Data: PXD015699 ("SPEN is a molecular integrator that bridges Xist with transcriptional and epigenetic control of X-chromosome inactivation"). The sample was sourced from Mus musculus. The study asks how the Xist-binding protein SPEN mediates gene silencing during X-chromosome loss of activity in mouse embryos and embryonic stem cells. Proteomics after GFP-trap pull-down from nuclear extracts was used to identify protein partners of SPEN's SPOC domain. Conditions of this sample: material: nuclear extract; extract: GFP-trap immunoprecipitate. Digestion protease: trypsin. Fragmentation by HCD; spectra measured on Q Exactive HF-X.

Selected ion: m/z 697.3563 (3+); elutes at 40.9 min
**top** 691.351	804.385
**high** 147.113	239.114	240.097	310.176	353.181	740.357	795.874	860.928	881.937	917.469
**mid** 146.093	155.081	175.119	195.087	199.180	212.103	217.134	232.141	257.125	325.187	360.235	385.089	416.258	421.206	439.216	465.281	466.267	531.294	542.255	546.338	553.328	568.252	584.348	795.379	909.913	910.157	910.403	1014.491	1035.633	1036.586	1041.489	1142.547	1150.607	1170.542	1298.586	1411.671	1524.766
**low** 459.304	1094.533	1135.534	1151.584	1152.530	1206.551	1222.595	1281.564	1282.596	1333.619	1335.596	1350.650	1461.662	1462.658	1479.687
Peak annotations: 147.113 (y1), 310.176 (y2), 439.216 (y3), 568.252 (y4), 1094.533 (y8), 1222.595 (y9), 1350.650 (y10), 1479.687 (y11), 740.357 (y11²⁺), 804.385 (y12²⁺), 860.928 (y13²⁺), 917.469 (y14²⁺), 257.125 (b2), 421.206 (y3-H2O), 1333.619 (y10-NH3), 1462.658 (y11-NH3), 795.379 (y12-H2O²⁺), 795.874 (y12-NH3²⁺), 239.114 (b2-H2O), 240.097 (b2-NH3), 353.181 (b3-NH3), 465.281 (b4-H2O), 466.267 (b4-NH3), 881.937 (b14-H2O²⁺), 691.351 (prec-H2O³⁺)
Potential peptides:
* QQLLQEQQLREQEEYK, probability 99%
Mods: none
Chemical formula: C89H144N26O32
Calculated monoisotopic mass: 2089.0440 Da
Precursor error: +1.5 ppm
Explained intensity: 67%
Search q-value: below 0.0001